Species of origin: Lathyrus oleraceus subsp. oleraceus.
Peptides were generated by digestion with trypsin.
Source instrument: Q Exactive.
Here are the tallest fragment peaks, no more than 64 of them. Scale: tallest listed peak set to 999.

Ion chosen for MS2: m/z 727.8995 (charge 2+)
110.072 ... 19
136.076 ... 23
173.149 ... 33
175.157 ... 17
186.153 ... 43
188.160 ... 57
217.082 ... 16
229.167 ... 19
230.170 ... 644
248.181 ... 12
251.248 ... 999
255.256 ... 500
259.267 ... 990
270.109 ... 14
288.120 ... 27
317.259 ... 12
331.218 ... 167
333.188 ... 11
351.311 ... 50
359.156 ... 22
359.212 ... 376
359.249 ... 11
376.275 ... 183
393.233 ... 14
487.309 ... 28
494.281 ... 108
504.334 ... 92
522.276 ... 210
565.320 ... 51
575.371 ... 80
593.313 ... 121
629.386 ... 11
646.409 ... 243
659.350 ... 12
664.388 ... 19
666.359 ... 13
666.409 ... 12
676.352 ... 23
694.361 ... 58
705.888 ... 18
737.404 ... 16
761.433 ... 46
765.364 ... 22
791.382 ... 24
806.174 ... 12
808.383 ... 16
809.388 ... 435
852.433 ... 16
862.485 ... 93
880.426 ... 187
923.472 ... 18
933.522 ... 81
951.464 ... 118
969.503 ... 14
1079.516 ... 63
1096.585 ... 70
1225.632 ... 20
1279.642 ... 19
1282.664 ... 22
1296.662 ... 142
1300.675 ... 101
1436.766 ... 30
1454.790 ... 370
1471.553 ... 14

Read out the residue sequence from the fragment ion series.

The precursor appears at m/z 727.8995 with charge 2+; its neutral mass is 1453.784 Da.

For the y series, read from the C-terminus and start from water plus a proton (19.018):
y1 376.275: +357.257 = K(+229.16)
y2 504.334: +128.059 = Q
y3 575.371: +71.037 = A
y4 646.409: +71.038 = A
y5 761.433: +115.024 = D
y6 862.485: +101.052 = T
y7 933.522: +71.037 = A
y8 1096.585: +163.063 = Y
The gap from the last y ion to the whole peptide (MH+) is 358.21, which corresponds to E with the terminal +229.16

b series, N-terminal end first, starting from the mass of a proton (1.007):
b1 359.212: +358.205 = E with the terminal +229.16
b2 522.276: +163.064 = Y
b3 593.313: +71.037 = A
b4 694.361: +101.048 = T
b5 809.388: +115.027 = D
b6 880.426: +71.038 = A
b7 951.464: +71.038 = A
b8 1079.516: +128.052 = Q
Subtracting water and the last b ion from MH+: 357.27 = K(+229.16)

The assignment is [+229.1629]-EYATDAAQK[+229.1629], and calculation gives its mass as 1453.782 Da.

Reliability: 99%
Annotation:
230.17 cleaved tag
809.39 b5
359.21 b1
1454.79 p
646.41 y4
522.28 b2
880.43 b6
376.28 y1
331.22 a1
593.31 b3
951.46 b7
494.28 a2
862.49 y6
504.33 y2
933.52 y7
575.37 y3
1096.59 y8
1079.52 b8
694.36 b4
565.32 a3
761.43 y5
487.31 y2-NH3
288.12 ATD internal
791.38 b5-H2O
136.08 imm Y
676.35 b4-H2O
359.16 ATDA internal
923.47 a7
852.43 a6
270.11 ATD-H2O internal
629.39 y4-NH3
359.25 y1-NH3